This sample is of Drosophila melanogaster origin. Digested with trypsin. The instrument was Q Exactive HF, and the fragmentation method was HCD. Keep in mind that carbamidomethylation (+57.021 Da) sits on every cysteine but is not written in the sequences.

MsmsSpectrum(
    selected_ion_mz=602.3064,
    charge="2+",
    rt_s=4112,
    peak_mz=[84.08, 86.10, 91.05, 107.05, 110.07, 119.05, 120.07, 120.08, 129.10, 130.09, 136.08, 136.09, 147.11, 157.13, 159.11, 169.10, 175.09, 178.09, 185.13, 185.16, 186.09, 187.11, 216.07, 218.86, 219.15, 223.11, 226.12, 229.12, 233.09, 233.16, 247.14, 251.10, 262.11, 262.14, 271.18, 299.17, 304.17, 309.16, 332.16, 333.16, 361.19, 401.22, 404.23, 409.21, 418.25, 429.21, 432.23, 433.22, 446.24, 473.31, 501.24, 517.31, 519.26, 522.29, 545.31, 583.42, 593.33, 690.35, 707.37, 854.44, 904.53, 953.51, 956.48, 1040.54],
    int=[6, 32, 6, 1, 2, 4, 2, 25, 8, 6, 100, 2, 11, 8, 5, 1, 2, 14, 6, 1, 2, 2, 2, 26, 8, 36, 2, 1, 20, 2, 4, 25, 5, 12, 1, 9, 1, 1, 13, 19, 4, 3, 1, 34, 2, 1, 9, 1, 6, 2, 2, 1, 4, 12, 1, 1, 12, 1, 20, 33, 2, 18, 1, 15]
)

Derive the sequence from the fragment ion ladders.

Precursor m/z 602.3064 at 2+ works out to 1202.598 Da neutral mass.

From the C-terminus, the y series, with water plus one proton (19.018) as its origin:
y1 147.11: +128.09 = K
y3 409.21: +262.10 = a gap that fits D + F, or M + M (order open)
y4 522.29: +113.08 = L/I
y5 593.33: +71.04 = A
y6 707.37: +114.04 = N
y7 854.44: +147.07 = F
y8 953.51: +99.07 = V
y9 1040.54: +87.03 = S
Remainder from the last y ion to MH+: 163.07 = Y

Together the steps give YSVFNAL{262.10}K, with each open stretch written as its mass. L stands for leucine or isoleucine, which have the same mass.

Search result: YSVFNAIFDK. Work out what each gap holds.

FD weighs 262.095, for the gap of 262.10.
The whole peptide comes to 1202.597 Da, against 1202.598 measured.

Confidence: high
Ions assigned:
- 84.08: immonium K-NH3
- 86.10: immonium L/I
- 120.08: immonium F
- 129.10: y1-H2O+
- 130.09: y1-NH3+
- 136.08: immonium Y
- 147.11: y1+
- 157.13: int. AI-CO
- 159.11: int. SV-CO
- 169.10: int. SV-H2O
- 185.13: int. AI
- 186.09: int. NA
- 187.11: int. SV
- 219.15: int. VF-CO
- 223.11: a2+
- 233.09: b2-H2O+
- 247.14: int. VF
- 251.10: b2+
- 299.17: int. NAI
- 332.16: b3-H2O+
- 333.16: int. FNA
- 361.19: int. VFN
- 409.21: y3+
- 432.23: int. VFNA
- 446.24: int. FNAI
- 522.29: y4+
- 593.33: y5+
- 690.35: y6-NH3+
- 707.37: y6+
- 854.44: y7+
- 953.51: y8+
- 1040.54: y9+